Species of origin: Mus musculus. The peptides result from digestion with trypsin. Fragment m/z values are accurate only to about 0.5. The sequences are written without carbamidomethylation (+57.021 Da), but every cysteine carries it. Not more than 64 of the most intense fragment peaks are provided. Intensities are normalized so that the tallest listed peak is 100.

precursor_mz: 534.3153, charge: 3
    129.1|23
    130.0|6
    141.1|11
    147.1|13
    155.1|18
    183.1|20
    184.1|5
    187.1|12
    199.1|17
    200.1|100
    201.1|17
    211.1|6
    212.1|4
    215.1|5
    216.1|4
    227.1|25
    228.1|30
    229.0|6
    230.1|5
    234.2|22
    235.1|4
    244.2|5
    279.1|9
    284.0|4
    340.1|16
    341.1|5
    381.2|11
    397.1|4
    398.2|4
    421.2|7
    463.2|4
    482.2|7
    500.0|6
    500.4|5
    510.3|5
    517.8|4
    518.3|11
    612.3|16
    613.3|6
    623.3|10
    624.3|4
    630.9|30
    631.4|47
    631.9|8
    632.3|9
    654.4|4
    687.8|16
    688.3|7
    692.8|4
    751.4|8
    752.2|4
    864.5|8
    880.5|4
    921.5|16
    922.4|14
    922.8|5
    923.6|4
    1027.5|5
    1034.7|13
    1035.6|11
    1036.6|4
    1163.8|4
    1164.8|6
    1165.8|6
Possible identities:
* NILPELGIKEIFSK - 0.99
Modifications: none; Molecular formula: C75H125N17O21; Theoretical neutral mass: 1599.9236 Da; Species: Mus musculus; Observed mass: 1599.924 Da
Fragment assignments:
200.1  a2
228.1  b2
630.9  y11++
129.1  y1-H2O
234.2  y2
687.8  y12++
921.5  y8
147.1  y1
1034.7  y9
518.3  y9++
381.2  y3
623.3  y5
751.4  y6
864.5  y7
211.1  b2-NH3
1163.8  y10
752.2  y6 isotope
624.3  y5 isotope